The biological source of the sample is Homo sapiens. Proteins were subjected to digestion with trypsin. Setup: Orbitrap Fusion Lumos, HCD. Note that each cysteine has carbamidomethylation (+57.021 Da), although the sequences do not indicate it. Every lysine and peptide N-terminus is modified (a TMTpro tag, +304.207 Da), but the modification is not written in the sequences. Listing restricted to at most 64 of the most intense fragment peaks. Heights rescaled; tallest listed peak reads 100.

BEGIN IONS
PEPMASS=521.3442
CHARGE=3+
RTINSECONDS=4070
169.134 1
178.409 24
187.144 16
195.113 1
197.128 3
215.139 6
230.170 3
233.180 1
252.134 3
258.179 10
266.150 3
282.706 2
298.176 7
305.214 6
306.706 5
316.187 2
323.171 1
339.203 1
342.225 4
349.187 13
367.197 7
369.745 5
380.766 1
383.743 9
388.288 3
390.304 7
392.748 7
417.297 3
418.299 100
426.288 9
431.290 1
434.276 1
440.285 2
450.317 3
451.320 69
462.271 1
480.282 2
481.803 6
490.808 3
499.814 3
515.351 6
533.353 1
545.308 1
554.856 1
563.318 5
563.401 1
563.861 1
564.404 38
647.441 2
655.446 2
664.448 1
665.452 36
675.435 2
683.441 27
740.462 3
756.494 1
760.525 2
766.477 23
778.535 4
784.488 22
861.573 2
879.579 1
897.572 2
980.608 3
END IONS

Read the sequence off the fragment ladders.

Charge 3+ and m/z 521.3442 put the neutral mass of the precursor at 1561.011 Da.

y series from the C-terminal end, starting value H2O + H+ (19.018):
y1 451.320: +432.302 = K(+304.21)
y2 564.404: +113.084 = L/I
y3 665.452: +101.048 = T
y4 778.535: +113.083 = L/I
y5 879.579: +101.044 = T
Last y ion to MH+: 682.44 = a gap (residues unknown)

b series, N-terminal end first, starting from the mass of a proton (1.007):
b1 418.299: +417.292 = L/I with the terminal +304.21
b2 515.351: +97.052 = P
b4 683.441: +168.090 = possibly A + P
b5 784.488: +101.047 = T
b6 897.572: +113.084 = L/I
How far from the last b ion to MH+ minus water? 646.44 = a gap (residues unknown)

The steps fix LP<168.090>TLTLK, where a mass stands for residues that they leave open. I and L are not distinguished.

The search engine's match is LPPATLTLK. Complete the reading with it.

Gap 168.090 -> PA (168.090)
Total: 1561.010 Da calculated, 1561.011 Da from the precursor.

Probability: 0.99
Peak assignments: 187.144 (internal TL-CO); 195.113 (internal PP); 197.128 (internal TL-H2O); 215.139 (internal TL); 266.150 (internal PPA); 282.706 (y2++); 298.176 (internal TLT-H2O); 305.214 (tag ion); 316.187 (internal TLT); 367.197 (internal PPAT); 380.766 (y4-H2O++); 390.304 (a1); 418.299 (b1); 431.290 (y5-H2O++); 451.320 (y1); 480.282 (internal PPATL); 515.351 (b2); 563.861 (y8-H2O++); 564.404 (y2); 647.441 (y3-H2O); 655.446 (a4); 665.452 (y3); 683.441 (b4); 756.494 (a5); 760.525 (y4-H2O); 766.477 (b5-H2O); 778.535 (y4); 784.488 (b5); 861.573 (y5-H2O); 879.579 (y5); 897.572 (b6); 980.608 (b7-H2O)